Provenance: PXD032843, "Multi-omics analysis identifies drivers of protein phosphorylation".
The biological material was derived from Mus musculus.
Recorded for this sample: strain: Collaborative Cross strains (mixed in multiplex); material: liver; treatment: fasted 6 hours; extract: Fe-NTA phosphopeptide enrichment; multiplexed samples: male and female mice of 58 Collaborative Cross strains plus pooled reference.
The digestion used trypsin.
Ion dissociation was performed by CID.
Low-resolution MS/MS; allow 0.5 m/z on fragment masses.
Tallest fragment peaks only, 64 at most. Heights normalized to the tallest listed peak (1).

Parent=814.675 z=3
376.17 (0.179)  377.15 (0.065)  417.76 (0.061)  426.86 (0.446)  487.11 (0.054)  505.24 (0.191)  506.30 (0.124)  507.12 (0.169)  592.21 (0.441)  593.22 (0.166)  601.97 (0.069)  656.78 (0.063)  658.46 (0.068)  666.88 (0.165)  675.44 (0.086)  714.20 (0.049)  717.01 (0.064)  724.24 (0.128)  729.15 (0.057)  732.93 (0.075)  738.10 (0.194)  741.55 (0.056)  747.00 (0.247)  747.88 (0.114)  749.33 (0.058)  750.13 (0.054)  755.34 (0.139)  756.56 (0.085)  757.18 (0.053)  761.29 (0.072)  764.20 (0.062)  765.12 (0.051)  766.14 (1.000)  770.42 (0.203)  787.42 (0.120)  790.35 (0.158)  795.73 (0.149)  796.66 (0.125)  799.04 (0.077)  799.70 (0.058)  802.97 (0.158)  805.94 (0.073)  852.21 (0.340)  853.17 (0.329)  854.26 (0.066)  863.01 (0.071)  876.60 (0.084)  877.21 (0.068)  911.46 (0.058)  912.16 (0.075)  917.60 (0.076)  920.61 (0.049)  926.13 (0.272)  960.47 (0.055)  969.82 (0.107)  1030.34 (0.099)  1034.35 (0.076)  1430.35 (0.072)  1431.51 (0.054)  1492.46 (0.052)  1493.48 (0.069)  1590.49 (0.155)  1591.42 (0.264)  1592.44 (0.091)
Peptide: (tmt)-GSLDSDNDDS(ph)DC(cam)PYSEK(tmt)
Conf.: 45%
Other possibilities: (tmt)-GSLDS(ph)DNDDSDC(cam)PYSEK(tmt) (40%); (tmt)-GS(ph)LDSDNDDSDC(cam)PYSEK(tmt) (10%)
Protein: Electrogenic sodium bicarbonate cotransporter 1 (Slc4a4, O88343)
Location: 1025-1041
Measured neutral mass: 2441.003 Da
What each peak is for the first candidate: {"376.17": "y1+", "377.15": "y1+ iso1", "426.86": "y5++", "505.24": "y2+", "507.12": "y6++", "592.21": "y3+", "593.22": "y3+ iso1", "666.88": "b11-H3PO4++", "714.20": "y10-H3PO4++", "747.00": "b12-H3PO4++", "755.34": "y4+", "795.73": "b12++ or b13-H3PO4++", "852.21": "y5+", "877.21": "y12++", "926.13": "b14++", "1430.35": "b11+", "1431.51": "b11+ iso1", "1492.46": "b12-H3PO4+", "1590.49": "b12+"}